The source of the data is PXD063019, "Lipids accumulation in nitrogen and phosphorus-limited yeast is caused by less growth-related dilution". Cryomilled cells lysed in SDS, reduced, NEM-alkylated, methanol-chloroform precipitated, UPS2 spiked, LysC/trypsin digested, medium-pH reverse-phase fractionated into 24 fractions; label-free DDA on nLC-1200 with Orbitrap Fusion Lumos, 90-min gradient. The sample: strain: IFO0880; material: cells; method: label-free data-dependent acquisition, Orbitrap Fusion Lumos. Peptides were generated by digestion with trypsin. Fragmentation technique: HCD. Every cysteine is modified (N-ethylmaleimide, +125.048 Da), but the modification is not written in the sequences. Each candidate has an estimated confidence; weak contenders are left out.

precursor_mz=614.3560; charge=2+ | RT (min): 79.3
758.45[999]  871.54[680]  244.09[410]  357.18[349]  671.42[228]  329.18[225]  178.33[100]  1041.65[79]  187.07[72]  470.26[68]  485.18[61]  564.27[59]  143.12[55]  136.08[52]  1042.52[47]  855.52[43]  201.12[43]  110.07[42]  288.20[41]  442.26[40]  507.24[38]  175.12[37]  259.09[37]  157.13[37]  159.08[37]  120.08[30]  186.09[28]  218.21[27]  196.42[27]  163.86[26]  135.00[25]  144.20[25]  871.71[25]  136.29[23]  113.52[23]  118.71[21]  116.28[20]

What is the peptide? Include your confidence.
* DAGLISGLNVLR | 99%

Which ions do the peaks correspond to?
758.45 y7+ | 871.54 y8+ | 244.09 b3+ | 357.18 b4+ | 671.42 y6+ | 329.18 a4+ | 1041.65 y10+ | 187.07 b2+ | 470.26 b5+ | 201.12 int. IS | 288.20 y2+ | 442.26 a5+ | 175.12 y1+ | 159.08 a2+

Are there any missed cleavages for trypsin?
Missed sites: 0.

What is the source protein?
Heat shock protein 70 family (AAT19DRAFT_9983, A0A2T0A1H5, Rhodotorula toruloides), residues 159 to 170 (shared; other genes: 3).

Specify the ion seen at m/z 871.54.
For m/z 871.54, the assignment is y8+: the last 8 residues (ISGLNVLR), charge 1+.

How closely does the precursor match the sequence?
theoretical_mz=614.3564; error=-0.7 ppm.